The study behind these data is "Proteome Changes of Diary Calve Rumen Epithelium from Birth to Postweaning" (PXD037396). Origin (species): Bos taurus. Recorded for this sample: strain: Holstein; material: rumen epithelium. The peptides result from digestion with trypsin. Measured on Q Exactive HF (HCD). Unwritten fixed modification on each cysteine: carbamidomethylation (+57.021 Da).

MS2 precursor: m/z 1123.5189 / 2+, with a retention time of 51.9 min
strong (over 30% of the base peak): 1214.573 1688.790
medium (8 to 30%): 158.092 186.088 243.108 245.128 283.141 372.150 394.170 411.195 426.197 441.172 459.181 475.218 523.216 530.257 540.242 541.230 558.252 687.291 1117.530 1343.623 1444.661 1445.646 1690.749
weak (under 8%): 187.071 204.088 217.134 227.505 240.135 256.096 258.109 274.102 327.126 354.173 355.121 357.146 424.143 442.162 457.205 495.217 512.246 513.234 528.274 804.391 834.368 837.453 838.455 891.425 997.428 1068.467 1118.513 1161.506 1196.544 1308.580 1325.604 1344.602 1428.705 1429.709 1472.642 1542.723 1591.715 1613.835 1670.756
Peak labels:
528.274: y4
804.391: y6 +FE
891.425: y7 +S
1117.530: y9 +PE
1214.573: y10 +P
1343.623: y11 +E
1444.661: y12 +T
1591.715: y13 +F
1688.790: y14 +P
186.088: b2 +NA
243.108: b3 +G
372.150: b4 +E
459.181: b5 +S
558.252: b6 +V
1196.544: y10-H2O
1325.604: y11-H2O
1670.756: y14-H2O
355.121: b4-NH3
441.172: b5-H2O
442.162: b5-NH3
540.242: b6-H2O
541.230: b6-NH3
158.092: a2
530.257: a6
187.071: internal GE
217.134: internal PF-CO
245.128: internal PF
258.109: internal AGE
274.102: internal GES
475.218: internal PFTE
Putative peptide: NAGESVPFTEPPESFEFYAK
Estimated confidence: firm, 99%
Other contenders: none
Modified residues: none
Elemental formula: C104H144N22O34
Calculated monoisotopic mass: 2245.0215 Da
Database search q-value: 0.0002
Source protein: Leucine-rich PPR motif-containing protein, mitochondrial (LRPPRC, A0AAA9SR44)
Location: 1375-1394
Taxon: Bos taurus